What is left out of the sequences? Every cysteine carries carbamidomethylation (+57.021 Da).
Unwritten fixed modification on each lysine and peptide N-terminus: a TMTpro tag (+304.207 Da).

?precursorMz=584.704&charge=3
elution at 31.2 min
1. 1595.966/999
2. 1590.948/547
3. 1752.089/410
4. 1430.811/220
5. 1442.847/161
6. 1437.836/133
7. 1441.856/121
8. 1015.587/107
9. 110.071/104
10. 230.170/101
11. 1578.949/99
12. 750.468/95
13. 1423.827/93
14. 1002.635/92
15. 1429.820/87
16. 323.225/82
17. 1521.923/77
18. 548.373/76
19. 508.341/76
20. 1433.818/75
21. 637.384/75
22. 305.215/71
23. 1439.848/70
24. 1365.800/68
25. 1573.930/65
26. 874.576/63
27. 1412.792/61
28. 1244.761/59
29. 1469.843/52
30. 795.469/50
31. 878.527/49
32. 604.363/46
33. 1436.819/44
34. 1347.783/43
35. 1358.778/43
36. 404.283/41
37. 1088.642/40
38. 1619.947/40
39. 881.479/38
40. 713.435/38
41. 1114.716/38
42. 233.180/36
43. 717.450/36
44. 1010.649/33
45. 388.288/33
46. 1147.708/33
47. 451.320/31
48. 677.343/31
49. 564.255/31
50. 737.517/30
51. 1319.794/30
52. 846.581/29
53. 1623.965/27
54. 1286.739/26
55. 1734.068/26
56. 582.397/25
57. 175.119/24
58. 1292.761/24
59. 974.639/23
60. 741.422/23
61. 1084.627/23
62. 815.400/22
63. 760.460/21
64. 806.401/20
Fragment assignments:
451.320 → y1 +K
508.341 → y2 +G
637.384 → y3 +E
750.468 → y4 +L
878.527 → y5 +Q
1015.587 → y6 +H
737.517 → b1 +K
874.576 → b2 +H
1002.635 → b3 +Q
1244.761 → b5 +LE
846.581 → a2
974.639 → a3
1752.089 → precursor
110.071 → immonium H
305.215 → whole tag
Top hit: KHQLEGK (confidence 99%)
Modifications: only the fixed ones
Monoisotopic mass: 1751.0875 Da
Backbone bonds with an ion: 6 of 6
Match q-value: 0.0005
Precursor neutral mass: 1751.090 Da
Residues whose order the peaks leave open: none

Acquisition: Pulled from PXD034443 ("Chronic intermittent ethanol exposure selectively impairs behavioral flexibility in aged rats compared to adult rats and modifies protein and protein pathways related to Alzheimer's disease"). The biological source of the sample is Rattus norvegicus. The sample: material: hippocampus; time: young adult (8 weeks old at start); tmt mix: ethanol gavage and water gavage rats; fraction: 12. For digestion, trypsin was used. Acquired on Q Exactive HF.